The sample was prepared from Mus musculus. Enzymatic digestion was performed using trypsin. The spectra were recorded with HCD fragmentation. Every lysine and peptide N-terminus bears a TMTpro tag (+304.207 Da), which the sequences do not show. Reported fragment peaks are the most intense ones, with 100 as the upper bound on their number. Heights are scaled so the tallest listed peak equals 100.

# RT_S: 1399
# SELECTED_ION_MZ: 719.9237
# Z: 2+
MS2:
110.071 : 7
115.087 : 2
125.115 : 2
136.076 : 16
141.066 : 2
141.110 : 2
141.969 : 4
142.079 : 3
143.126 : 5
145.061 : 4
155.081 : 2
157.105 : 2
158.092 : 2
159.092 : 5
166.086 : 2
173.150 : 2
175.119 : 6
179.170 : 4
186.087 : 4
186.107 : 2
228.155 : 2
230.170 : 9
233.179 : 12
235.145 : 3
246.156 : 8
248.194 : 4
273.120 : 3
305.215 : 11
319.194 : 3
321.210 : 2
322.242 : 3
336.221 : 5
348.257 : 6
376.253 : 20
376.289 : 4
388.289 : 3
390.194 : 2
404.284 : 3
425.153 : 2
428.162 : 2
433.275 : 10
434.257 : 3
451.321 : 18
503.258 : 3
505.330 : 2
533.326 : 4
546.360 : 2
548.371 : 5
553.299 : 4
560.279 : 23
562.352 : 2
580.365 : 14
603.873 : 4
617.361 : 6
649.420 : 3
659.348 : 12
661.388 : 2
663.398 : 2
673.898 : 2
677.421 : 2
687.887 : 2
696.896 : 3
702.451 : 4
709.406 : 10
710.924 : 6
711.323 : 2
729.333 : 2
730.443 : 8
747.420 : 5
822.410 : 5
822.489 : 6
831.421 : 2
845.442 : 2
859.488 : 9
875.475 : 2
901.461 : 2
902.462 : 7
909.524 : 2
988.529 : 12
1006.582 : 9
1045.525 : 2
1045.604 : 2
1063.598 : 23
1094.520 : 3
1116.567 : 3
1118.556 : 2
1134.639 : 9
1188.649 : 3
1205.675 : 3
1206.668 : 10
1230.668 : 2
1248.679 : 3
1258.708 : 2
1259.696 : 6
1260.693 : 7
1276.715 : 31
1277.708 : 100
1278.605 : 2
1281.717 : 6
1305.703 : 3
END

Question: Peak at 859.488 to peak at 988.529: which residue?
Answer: Difference 129.041, in line with glutamate (E) (residue mass 129.043).

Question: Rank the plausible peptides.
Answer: AGPSLEEK, 0.99

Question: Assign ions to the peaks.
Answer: 451.321 (y1) | 580.365 (y2) | 709.406 (y3) | 822.489 (y4) | 909.524 (y5) | 1006.582 (y6) | 1063.598 (y7) | 376.253 (b1) | 433.275 (b2) | 617.361 (b4) | 730.443 (b5) | 859.488 (b6) | 988.529 (b7) | 562.352 (y2-H2O) | 348.257 (a1) | 702.451 (a5) | 710.924 (precursor-H2O++) | 305.215 (intact tag)

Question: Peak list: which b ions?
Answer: b1, b2, b4, b5, b6 and b7.

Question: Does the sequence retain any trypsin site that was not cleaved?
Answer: None were missed.

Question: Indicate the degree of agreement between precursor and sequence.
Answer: Error in ppm: +0.3 (calculated m/z 719.9235).

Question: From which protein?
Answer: Synergin, gamma (Synrg, V9GX40), residues 294 to 301.